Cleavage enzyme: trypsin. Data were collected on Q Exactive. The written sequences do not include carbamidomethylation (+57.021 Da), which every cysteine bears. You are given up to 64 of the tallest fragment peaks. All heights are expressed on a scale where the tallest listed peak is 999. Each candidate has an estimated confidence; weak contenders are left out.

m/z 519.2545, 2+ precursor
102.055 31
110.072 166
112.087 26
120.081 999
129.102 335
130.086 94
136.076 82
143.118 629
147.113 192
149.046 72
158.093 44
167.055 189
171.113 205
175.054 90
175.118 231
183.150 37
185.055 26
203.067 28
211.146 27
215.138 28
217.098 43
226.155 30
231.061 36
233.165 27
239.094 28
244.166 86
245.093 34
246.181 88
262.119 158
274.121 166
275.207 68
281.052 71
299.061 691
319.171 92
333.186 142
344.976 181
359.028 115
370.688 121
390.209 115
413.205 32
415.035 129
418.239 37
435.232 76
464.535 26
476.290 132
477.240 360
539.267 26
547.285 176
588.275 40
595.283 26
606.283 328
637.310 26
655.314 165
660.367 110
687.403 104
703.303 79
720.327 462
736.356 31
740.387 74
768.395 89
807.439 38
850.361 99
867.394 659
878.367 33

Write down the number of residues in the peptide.
Its length is 10 residues.

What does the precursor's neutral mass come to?
With 1.00728 as the proton mass, (m/z − 1.00728) × 2 = 1036.494 Da.

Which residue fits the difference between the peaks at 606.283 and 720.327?
Peak-to-peak difference 114.044; matches asparagine (N), residue mass 114.043.

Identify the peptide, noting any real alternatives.
AVFNESAGSR
Estimated probability: 99%

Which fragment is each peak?
- 175.12: y1
- 319.17: y3
- 390.21: y4
- 477.24: y5
- 606.28: y6
- 720.33: y7
- 867.39: y8
- 171.11: b2
- 158.09: y1-NH3
- 588.28: y6-H2O
- 703.30: y7-NH3
- 850.36: y8-NH3
- 143.12: a2
- 262.12: internal FN
- 102.06: imm(E)
- 112.09: imm(R-NH3)
- 120.08: imm(F)